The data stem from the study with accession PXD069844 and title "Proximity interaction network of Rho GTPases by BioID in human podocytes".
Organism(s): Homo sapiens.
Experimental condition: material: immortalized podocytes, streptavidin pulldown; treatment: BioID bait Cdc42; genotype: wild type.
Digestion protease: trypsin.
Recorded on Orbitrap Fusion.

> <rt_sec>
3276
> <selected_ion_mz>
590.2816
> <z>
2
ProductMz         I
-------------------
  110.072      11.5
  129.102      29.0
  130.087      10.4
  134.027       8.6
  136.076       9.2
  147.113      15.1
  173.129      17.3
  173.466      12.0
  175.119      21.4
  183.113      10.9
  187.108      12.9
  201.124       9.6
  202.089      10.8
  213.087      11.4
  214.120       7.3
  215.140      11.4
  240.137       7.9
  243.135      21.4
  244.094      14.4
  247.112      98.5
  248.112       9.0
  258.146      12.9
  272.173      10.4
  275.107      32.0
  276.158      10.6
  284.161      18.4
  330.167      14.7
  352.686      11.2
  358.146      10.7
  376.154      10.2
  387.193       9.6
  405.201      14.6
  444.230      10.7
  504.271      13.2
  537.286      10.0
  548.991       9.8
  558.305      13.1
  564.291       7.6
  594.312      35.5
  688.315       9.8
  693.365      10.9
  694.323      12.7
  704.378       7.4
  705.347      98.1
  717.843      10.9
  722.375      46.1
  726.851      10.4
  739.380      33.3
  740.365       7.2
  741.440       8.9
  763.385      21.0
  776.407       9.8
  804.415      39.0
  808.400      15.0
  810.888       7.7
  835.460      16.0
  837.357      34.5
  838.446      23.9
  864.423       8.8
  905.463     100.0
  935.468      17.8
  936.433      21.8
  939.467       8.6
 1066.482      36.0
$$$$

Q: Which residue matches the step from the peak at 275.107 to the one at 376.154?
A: A residue mass of 101.048, that of threonine (T), matches the observed gap of 101.047.

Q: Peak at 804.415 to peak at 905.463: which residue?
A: The spacing comes out at 101.048. That corresponds to threonine (T), residue mass 101.048.

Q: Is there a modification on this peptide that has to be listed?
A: Reportable modification: yes; carboxymethylation on C2.

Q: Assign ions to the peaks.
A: 129.10 is y1-H2O; 130.09 is y1-NH3; 147.11 is y1; 173.13 is internal-TV-CO; 183.11 is internal-TV-H2O; 187.11 is internal-SV; 201.12 is internal-TV; 214.12 is internal-VN; 247.11 is a2; 258.15 is y2-H2O; 275.11 is b2; 276.16 is y2; 358.15 is b3-H2O; 376.15 is b3; 387.19 is y3-H2O; 405.20 is y3; 444.23 is y8-H2O^2; 504.27 is y4; 688.32 is y6-NH3; 705.35 is y6; 804.42 is y7; 905.46 is y8; 1066.48 is y9

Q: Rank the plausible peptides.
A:
1. LC[Carboxymethyl]TVNSVEEK: 99%

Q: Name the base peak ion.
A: The peak at m/z 905.463 is the ion y8, which here means the last 8 residues (TVNSVEEK), charge 1+.

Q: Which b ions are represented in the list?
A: b2 and b3.